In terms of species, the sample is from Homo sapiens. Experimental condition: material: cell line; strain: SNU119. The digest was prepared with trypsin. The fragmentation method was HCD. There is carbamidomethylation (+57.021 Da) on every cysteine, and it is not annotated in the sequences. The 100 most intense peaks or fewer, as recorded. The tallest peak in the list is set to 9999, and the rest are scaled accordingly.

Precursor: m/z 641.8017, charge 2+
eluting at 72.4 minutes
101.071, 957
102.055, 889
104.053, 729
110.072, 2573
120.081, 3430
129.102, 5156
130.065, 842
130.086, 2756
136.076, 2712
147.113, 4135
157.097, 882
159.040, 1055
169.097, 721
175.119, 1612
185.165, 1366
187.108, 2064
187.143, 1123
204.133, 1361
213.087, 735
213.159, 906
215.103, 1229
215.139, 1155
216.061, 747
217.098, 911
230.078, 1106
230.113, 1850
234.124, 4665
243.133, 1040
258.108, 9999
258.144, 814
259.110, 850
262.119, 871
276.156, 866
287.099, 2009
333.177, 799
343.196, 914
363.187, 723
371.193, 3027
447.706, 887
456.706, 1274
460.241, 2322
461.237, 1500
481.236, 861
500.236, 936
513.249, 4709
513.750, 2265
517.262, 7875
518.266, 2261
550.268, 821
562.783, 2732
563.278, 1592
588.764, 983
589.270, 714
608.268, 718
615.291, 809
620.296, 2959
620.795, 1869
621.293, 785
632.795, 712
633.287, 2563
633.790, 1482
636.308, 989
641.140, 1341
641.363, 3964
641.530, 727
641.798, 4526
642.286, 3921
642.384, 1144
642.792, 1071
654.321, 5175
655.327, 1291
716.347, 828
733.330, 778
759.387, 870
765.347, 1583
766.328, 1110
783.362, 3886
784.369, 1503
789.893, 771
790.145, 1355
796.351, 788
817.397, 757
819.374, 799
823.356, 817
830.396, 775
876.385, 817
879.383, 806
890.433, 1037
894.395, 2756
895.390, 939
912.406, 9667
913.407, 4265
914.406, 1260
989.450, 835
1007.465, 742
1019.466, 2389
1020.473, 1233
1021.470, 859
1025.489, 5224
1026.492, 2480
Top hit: (carb)-DVIEEHGPSEK (0.99)
Modifications: carbamylation on the N-terminus; Monoisotopic mass: 1281.5837 Da; Backbone bonds with an ion: 10 of 10; Source protein: RNA-binding protein FXR1 (FXR1, P51114); Location: 568-578; Species: Homo sapiens; Residues the ladder does not order: none
Assigned peaks: E immonium at 102.06 | H immonium at 110.07 | y1-H2O at 129.10 | y1-NH3 at 130.09 | y1 at 147.11 | b1 at 159.04 | internal VI-CO at 185.17 | internal VI at 213.16 | internal IE-CO at 215.14 | a2 at 230.11 | internal IE at 243.13 | b2 at 258.11 | y2-H2O at 258.14 | b2 M+1 at 259.11 | y2 at 276.16 | a3 at 343.20 | y3 at 363.19 | b3 at 371.19 | y8-H2O++ at 447.71 | y8++ at 456.71 | y4 at 460.24 | b4 at 500.24 | y9++ at 513.25 | y9++ M+1 at 513.75 | y5 at 517.26 | y5 M+1 at 518.27 | y10++ at 562.78 | prec-H2O++ at 632.80 | prec-NH3++ at 633.29 | prec-NH3++ M+1 at 633.79 | y6-H2O at 636.31 | prec++ at 641.80 | y6 at 654.32 | y6 M+1 at 655.33 | y7-H2O at 765.35 | y7 at 783.36 | y7 M+1 at 784.37 | b7 at 823.36 | y8-H2O at 894.40 | y8-H2O M+1 at 895.39 | y8 at 912.41 | y8 M+1 at 913.41 | y8 M+2 at 914.41 | y9 at 1025.49 | y9 M+1 at 1026.49